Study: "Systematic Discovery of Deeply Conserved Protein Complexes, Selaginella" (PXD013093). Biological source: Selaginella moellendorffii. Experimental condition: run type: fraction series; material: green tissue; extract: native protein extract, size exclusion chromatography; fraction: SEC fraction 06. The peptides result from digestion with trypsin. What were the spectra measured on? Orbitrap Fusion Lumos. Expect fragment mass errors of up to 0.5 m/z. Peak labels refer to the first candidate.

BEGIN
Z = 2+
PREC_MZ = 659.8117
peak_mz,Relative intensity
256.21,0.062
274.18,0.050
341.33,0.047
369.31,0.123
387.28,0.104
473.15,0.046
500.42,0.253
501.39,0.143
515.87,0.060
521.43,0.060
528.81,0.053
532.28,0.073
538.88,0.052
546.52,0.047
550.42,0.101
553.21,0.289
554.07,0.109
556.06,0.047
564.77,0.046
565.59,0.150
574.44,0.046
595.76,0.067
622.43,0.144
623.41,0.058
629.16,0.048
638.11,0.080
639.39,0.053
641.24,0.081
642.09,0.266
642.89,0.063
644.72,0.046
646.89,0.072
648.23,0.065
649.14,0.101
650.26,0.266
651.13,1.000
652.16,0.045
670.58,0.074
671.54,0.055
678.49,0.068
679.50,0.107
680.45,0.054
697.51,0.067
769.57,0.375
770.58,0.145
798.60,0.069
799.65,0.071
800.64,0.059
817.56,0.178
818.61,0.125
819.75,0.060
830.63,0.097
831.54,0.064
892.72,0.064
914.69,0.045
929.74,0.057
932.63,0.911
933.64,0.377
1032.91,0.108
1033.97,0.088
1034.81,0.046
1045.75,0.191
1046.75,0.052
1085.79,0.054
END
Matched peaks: 256.21 [b3-18]; 274.18 [b3]; 369.31 [b4-18]; 387.28 [b4]; 521.43 [y5]; 550.42 [b5]; 622.43 [y6]; 623.41 [y6 M+1]; 651.13 [p-18^2+]; 679.50 [b6-18]; 680.45 [b6-18 M+1]; 697.51 [b6]; 769.57 [y7]; 770.58 [y7 M+1]; 798.60 [b7]; 932.63 [y8]; 933.64 [y8 M+1]; 1045.75 [y9]; 1046.75 [y9 M+1]
Proposed peptide: DGTIYFTDATSK
Est. probability: 99%
Other contenders: none close
PTMs: none
Calculated mass: 1317.6089 Da
Error: -0.0 ppm
Explained intensity: 50%
Species: Selaginella moellendorffii
Measured neutral mass: 1317.609 Da
Residues the ladder does not order: D1-T3, D8-K12